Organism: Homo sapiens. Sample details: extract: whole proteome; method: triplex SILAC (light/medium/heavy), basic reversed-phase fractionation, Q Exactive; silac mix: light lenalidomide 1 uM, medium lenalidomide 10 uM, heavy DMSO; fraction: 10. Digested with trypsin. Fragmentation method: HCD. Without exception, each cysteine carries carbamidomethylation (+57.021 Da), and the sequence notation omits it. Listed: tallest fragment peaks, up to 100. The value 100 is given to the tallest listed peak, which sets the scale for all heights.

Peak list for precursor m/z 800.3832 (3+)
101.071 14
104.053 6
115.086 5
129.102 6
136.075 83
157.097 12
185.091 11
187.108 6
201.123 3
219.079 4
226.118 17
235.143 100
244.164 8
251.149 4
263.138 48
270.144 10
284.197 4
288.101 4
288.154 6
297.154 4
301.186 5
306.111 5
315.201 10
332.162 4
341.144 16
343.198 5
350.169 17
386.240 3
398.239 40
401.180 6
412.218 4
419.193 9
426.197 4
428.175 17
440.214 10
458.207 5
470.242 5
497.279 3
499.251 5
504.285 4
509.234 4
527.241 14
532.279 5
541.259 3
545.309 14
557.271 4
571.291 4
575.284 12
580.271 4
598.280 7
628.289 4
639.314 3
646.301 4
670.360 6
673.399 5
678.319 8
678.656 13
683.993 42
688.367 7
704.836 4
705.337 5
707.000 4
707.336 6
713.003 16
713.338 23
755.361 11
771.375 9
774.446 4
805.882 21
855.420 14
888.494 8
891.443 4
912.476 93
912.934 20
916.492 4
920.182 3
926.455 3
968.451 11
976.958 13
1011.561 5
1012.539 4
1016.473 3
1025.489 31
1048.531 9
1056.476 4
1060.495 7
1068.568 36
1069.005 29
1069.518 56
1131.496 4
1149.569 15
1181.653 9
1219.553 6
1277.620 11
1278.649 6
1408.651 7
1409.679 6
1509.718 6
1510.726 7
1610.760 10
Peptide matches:
- YVSPQDVTTMQTCNTKFPGPK, 0.99
Modifications: only the fixed ones
Chemical formula: C104H163N27O34S2
Error: -0.8 ppm
Matched intensity: 65%
Backbone bonds with an ion: 18 of 20
Protein's organism: Homo sapiens
Order not shown by the fragments: Y1-V2, P20-K21
Assignments: 101.071 (immonium Q), 104.053 (immonium M), 129.102 (y_1-H2O), 136.075 (immonium Y), 157.097 (internal SP-CO), 185.091 (internal SP), 187.108 (internal VS), 226.118 (internal PQ), 235.143 (a_2), 244.164 (y_2), 263.138 (b_2), 301.186 (y_3), 332.162 (b_3-H2O), 341.144 (internal PQD), 350.169 (b_3), 398.239 (y_4), 412.218 (internal VSPQ), 428.175 (internal SPQD), 440.214 (internal PQDV), 541.259 (internal PQDVT), 545.309 (y_5), 557.271 (b_5-H2O), 575.284 (b_5), 639.314 (y_11^2), 673.399 (y_6), 683.993 (y_18^3), 704.836 (y_12^2), 705.337 (y_12^2 13C), 713.003 (y_19^3), 713.338 (y_19^3 13C), 755.361 (y_13^2), 771.375 (b_7-H2O), 774.446 (y_7), 805.882 (y_14^2), 855.420 (y_15^2), 888.494 (y_8), 912.934 (y_16^2), 968.451 (y_17-NH3^2), 976.958 (y_17^2), 1016.473 (y_18-H2O^2), 1025.489 (y_18^2), 1048.531 (y_9), 1060.495 (y_19-NH3^2), 1069.005 (y_19^2), 1149.569 (y_10), 1277.620 (y_11), 1408.651 (y_12), 1509.718 (y_13), 1510.726 (y_13 13C), 1610.760 (y_14)
Another precursor seems to contribute: LSSMLGVPAQETAPAK, 2+, precursor 800.42. Ions: 201.123 (b_2), 288.154 (b_3), 315.201 (y_3), 386.240 (y_4), 419.193 (b_4), 532.279 (b_5), 688.367 (b_7), 912.476 (y_9), 1068.568 (y_11), 1181.653 (y_12)